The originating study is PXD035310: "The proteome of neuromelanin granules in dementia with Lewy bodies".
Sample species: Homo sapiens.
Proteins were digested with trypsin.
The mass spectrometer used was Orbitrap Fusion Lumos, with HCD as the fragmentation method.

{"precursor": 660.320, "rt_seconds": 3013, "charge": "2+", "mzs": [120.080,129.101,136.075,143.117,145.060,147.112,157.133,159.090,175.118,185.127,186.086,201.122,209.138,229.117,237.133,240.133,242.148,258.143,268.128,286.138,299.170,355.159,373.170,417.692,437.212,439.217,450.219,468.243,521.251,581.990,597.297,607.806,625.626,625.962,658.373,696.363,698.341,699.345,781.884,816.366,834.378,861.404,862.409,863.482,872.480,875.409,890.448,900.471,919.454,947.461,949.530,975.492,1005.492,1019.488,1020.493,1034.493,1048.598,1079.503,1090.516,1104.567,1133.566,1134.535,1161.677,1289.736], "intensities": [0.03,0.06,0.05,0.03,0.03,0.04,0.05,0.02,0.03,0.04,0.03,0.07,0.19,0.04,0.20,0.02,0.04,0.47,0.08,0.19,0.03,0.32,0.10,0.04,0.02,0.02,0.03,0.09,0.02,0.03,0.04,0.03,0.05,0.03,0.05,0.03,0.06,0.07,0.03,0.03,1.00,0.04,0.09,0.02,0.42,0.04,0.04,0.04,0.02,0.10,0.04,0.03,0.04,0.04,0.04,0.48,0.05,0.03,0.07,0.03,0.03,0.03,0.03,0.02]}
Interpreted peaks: y1 +K 147.112, y4 +SSE 450.219, y5 +A 521.251, y8 +PTD 834.378, y8^2 417.692, y9 +I 947.461, y10 +S 1034.493, b2 +[Carbamidomethyl]-DL 286.138, b3 +S 373.170, y1-H2O 129.101, y8-H2O 816.366, b2-H2O 268.128, b3-H2O 355.159, b4-H2O 468.243, a1 145.060, a2 258.143, int. LS 201.122
Putative IDs: {"[Carbamidomethyl]-DLSIPTDASSEK": "55%", "D[Carbamidomethyl]LSIPTDASSEK": "15%", "other": "30%"}
Too few site-determining ions to place the modification firmly.